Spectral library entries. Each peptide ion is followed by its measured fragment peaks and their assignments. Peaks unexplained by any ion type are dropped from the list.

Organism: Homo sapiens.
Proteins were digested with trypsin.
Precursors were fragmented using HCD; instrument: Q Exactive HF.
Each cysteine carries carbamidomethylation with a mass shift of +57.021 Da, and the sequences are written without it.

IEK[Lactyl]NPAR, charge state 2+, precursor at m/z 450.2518
(212.104, 0.03)(internal NP) (215.139, 0.45)(a2) (229.130, 0.01)(y4(2+)) (243.134, 0.18)(b2) (246.157, 0.03)(y2)
(270.146, 0.03)(b4-H2O(2+)) (283.142, 0.01)(internal NPA) (312.156, 0.13)(internal EK[Lactyl]-H2O) (315.166, 0.09)(internal K[Lactyl]N) (325.198, 0.01)(y3-H2O)
(326.182, 0.16)(y3-NH3) (329.187, 0.04)(y5(2+)) (330.166, 0.03)(internal EK[Lactyl]) (343.209, 0.55)(y3) (384.704, 0.02)(y6-H2O(2+))
(393.710, 0.01)(y6(2+)) (425.241, 0.04)(b3-H2O) (439.242, 0.02)(y4-H2O) (440.225, 0.10)(y4-NH3) (443.253, 0.07)(b3)
(457.252, 0.53)(y4) (640.340, 0.03)(y5-NH3) (657.369, 1.00)(y5) (768.401, 0.08)(y6-H2O) (786.411, 0.82)(y6)
Estimated probability: 0.90